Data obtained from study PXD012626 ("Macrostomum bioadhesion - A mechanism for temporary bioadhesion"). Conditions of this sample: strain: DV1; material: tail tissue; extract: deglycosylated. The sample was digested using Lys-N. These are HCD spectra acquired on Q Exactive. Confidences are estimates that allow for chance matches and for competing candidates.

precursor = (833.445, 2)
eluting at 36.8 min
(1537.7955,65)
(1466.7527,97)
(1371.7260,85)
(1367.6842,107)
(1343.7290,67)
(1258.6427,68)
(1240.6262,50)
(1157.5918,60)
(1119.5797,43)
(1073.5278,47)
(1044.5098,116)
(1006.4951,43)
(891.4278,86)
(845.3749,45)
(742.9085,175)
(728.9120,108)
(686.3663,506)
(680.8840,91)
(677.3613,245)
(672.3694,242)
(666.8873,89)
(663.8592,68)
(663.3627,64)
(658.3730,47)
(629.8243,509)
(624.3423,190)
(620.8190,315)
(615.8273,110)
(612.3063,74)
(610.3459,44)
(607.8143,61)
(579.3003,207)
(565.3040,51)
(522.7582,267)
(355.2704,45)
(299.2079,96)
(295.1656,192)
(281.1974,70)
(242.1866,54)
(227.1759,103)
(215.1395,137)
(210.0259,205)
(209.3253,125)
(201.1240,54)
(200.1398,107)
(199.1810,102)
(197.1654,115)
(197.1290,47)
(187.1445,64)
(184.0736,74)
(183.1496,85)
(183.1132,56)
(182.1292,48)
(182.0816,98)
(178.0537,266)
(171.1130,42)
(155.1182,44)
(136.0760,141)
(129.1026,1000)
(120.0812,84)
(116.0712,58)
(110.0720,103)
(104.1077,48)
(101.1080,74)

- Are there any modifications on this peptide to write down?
  No, none to report.

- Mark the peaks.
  {"a1": 101.1080, "imm. Y": 136.0760, "AV internal": 171.1130, "y1": 182.0816, "b2-H2O": 182.1292, "b2-NH3": 183.1132, "IT-CO internal": 187.1445, "IT-H2O internal": 197.1290, "LL-CO internal": 199.1810, "b2": 200.1398, "IT internal": 215.1395, "LL internal": 227.1759, "b3-H2O": 281.1974, "y2": 295.1656, "b3": 299.2079, "b10++": 522.7582, "b11++": 579.3003, "b12-H2O++": 620.8190, "b12++": 629.8243, "b13-H2O++": 677.3613, "b13++": 686.3663, "b14++": 742.9085, "b10": 1044.5098, "y9-NH3": 1119.5797, "b11": 1157.5918, "b12-H2O": 1240.6262, "b12": 1258.6427, "a13": 1343.7290, "y12": 1367.6842, "b13": 1371.7260, "y13": 1466.7527, "y14": 1537.7955}

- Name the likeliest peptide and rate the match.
  KAVGSSDRQDITLLY (almost certain)

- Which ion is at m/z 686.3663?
  Peak at m/z 686.3663, assigned b13++: the first 13 residues (KAVGSSDRQDITL), charge 2+.

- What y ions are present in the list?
  y1, y2, y12, y13 and y14.